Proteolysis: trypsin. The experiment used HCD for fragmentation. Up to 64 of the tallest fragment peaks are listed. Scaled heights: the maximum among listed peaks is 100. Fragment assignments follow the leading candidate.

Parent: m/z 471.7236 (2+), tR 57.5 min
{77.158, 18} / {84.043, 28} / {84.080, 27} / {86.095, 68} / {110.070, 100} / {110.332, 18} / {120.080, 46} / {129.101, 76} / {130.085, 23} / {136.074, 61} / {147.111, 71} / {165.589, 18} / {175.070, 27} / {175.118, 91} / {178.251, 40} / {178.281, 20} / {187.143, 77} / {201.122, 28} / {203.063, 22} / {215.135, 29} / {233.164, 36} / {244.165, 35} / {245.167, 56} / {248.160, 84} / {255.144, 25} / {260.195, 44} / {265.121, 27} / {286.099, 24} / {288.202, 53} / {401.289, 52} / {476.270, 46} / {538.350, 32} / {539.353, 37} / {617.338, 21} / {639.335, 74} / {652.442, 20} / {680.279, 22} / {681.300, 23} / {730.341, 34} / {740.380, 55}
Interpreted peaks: y1 147.111, y2 248.160, y4 476.270, y5 639.335, y6 740.380, b2 203.063, y1-H2O 129.101, y1-NH3 130.085, b3-H2O 286.099, a2 175.070, immonium K-NH3 84.080, immonium L/I 86.095, immonium Y 136.074
Putative peptide: DSTYLDTK (confidence 0.99)
Elemental formula: C40H63N9O17 | Precursor error: -1.6 ppm | Share of listed intensity explained: 39% | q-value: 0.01 | Observed mass: 941.433 Da